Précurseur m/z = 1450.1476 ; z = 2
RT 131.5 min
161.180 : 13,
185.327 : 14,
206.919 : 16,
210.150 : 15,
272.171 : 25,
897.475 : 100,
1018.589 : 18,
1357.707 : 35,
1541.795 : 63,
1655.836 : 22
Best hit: EC(+57.02)TMDLSEFMNPSPYTVPQEASLPR
Certainty: 0.60
Marked peaks: 272.171 is y2, 897.475 is y8, 1357.707 is y12, 1541.795 is y14, 1655.836 is y15

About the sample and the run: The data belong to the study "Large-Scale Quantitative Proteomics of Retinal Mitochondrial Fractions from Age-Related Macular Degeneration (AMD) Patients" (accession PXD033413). Sample from Homo sapiens. Sample details: material: retinal pigment epithelium, organelle-enriched fraction; clinical group: early AMD (Minnesota Grading System stage 2). The digesting enzyme was trypsin. Recorded on Orbitrap Fusion Lumos.